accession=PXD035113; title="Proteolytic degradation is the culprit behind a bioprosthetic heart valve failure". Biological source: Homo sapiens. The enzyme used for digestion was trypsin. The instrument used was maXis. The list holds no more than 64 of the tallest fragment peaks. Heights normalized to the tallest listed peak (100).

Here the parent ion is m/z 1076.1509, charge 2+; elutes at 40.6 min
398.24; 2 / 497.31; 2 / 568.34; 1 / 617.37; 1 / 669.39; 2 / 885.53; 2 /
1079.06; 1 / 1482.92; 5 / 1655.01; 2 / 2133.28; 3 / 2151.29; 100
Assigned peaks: 617.37 y5 | 1482.92 y13 | 1655.01 y15 +AT | 398.24 b3 +(cam)-LNL | 497.31 b4 +V | 568.34 b5 +A | 669.39 b6 +T
Suggested sequence: (cam)-LNLVATPLFLKPGIPYPIK (35%)
Measured neutral mass: 2150.287 Da